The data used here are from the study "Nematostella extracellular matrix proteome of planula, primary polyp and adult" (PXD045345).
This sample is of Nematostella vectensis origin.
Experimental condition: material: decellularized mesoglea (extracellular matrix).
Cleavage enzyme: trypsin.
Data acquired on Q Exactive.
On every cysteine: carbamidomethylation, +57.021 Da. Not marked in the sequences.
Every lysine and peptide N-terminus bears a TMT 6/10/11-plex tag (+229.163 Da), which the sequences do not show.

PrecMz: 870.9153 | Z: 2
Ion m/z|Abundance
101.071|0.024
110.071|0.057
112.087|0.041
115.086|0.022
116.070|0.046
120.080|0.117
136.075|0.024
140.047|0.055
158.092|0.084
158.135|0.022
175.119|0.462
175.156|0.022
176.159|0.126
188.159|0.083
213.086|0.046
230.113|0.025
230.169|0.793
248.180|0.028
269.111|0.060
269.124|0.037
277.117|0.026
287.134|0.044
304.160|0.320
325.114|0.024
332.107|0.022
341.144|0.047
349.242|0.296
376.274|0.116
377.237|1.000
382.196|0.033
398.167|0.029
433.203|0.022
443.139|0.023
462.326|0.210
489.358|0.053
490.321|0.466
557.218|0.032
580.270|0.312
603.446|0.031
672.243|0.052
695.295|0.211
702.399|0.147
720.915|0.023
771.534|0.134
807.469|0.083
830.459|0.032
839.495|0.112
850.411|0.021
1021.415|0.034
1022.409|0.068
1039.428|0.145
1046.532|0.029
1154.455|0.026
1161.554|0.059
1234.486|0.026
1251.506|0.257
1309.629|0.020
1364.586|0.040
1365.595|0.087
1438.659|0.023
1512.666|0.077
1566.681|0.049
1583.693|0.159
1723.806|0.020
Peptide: FIPDQTDDFEER - almost certain, 99%
Modified residues: only the fixed ones
Calculated mass: 1739.8205 Da
Precursor error: -2.6 ppm
Cleavages seen: 10 of 11
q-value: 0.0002
From protein: protein-tyrosine-phosphatase (NEMVEDRAFT_v1g182236, A7RUW8)
Taxon: Nematostella vectensis
Measured neutral mass: 1739.816 Da
Explained peaks:
175.12	y1
304.16	y2
433.20	y3
580.27	y4
695.30	y5
1039.43	y8
1154.46	y9
1251.51	y10
1364.59	y11
377.24	b1
490.32	b2
702.40	b4
830.46	b5
1046.53	b7
1161.55	b8
158.09	y1-NH3
287.13	y2-NH3
1021.42	y8-H2O
1022.41	y8-NH3
1234.49	y10-NH3
349.24	a1
462.33	a2
213.09	internal PD
230.11	internal QT
277.12	internal FE
332.11	internal TDD
341.14	internal PDQ
557.22	internal PDQTD
672.24	internal PDQTDD
101.07	Imm-Q
112.09	Imm-R-NH3
120.08	Imm-F
230.17	tag ion